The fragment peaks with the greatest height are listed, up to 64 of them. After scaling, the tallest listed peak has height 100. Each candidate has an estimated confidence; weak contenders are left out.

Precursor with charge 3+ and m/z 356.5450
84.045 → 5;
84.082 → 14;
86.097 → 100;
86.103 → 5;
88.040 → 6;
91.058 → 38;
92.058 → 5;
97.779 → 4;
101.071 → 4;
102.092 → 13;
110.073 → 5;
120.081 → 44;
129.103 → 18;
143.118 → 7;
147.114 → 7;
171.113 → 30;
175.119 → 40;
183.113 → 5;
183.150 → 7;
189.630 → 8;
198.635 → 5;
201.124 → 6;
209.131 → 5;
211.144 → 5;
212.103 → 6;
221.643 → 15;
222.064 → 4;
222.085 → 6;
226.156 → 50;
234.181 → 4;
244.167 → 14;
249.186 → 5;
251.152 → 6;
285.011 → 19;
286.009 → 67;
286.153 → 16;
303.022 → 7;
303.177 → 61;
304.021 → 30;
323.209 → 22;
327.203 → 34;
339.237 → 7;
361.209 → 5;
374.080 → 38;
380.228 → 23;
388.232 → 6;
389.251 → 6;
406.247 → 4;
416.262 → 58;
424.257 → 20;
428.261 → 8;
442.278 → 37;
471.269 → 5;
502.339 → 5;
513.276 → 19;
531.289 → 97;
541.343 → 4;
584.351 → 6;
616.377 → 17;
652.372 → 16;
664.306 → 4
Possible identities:
1. KPTPLDLQR [0.99]
Modifications: none
Precursor mass error: -0.3 ppm
Measured neutral mass: 1066.613 Da
Order taken from the database: K1-P2
Ions assigned:
84.045 → 5 Q-NH3 immonium;
84.082 → 14 K-NH3 immonium;
86.097 → 100 L/I immonium;
86.103 → 5 ?;
88.040 → 6 D immonium;
91.058 → 38 ?;
92.058 → 5 ?;
97.779 → 4 ?;
101.071 → 4 Q immonium;
102.092 → 13 ?;
110.073 → 5 ?;
120.081 → 44 ?;
129.103 → 18 ?;
143.118 → 7 ?;
147.114 → 7 ?;
171.113 → 30 ?;
175.119 → 40 y1;
183.113 → 5 ?;
183.150 → 7 PL-CO internal;
189.630 → 8 ?;
198.635 → 5 ?;
201.124 → 6 ?;
209.131 → 5 b2-NH3;
211.144 → 5 PL internal;
212.103 → 6 ?;
221.643 → 15 ?;
222.064 → 4 ?;
222.085 → 6 ?;
226.156 → 50 b2;
234.181 → 4 ?;
244.167 → 14 ?;
249.186 → 5 ?;
251.152 → 6 ?;
285.011 → 19 ?;
286.009 → 67 ?;
286.153 → 16 y2-NH3;
303.022 → 7 ?;
303.177 → 61 y2;
304.021 → 30 ?;
323.209 → 22 ?;
327.203 → 34 b3;
339.237 → 7 ?;
361.209 → 5 ?;
374.080 → 38 ?;
380.228 → 23 ?;
388.232 → 6 ?;
389.251 → 6 ?;
406.247 → 4 b4-H2O;
416.262 → 58 y3;
424.257 → 20 b4;
428.261 → 8 ?;
442.278 → 37 ?;
471.269 → 5 ?;
502.339 → 5 ?;
513.276 → 19 y4-H2O;
531.289 → 97 y4;
541.343 → 4 ?;
584.351 → 6 ?;
616.377 → 17 ?;
652.372 → 16 b6;
664.306 → 4 ?

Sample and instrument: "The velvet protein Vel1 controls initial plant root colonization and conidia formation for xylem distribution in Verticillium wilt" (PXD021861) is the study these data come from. Organism of origin: Verticillium dahliae JR2. Digestion was done with trypsin. Note that the instrument was Q Exactive HF. Fragment peaks have been charge-reduced to 1+ wherever their charge could be determined.